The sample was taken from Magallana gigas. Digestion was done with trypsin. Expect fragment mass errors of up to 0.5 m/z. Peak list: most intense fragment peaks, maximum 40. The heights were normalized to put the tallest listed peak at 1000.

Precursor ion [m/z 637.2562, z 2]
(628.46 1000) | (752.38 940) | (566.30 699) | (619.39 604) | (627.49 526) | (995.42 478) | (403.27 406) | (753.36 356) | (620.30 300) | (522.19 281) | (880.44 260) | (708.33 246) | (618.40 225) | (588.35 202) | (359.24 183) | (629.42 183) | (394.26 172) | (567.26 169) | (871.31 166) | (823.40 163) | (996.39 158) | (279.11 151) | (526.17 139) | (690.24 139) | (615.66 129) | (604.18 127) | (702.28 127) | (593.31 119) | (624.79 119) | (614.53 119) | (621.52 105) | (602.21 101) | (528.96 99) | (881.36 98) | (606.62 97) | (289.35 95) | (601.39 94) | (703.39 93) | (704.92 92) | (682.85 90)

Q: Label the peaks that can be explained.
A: 279.11 b2, 394.26 b3, 403.27 y3, 522.19 b5, 566.30 y4, 567.26 y4 13C, 628.46 parent-H2O++, 690.24 b7-H2O, 708.33 b7, 752.38 y6, 753.36 y6 13C, 823.40 y7, 871.31 b8, 880.44 y8, 881.36 y8 13C, 995.42 y9, 996.39 y9 13C

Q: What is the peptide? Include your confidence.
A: YDDGADAYNNR
ID confidence: 99%

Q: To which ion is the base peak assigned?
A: m/z 628.46: parent-H2O++, the whole peptide after loss of water.

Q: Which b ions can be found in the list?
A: b2, b3, b5, b7 and b8.

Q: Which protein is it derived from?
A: Neuroglian (A0A8W8M0R5), residues 1342 to 1352; it is shared, with other genes numbering 3.

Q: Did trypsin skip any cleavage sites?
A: There are none.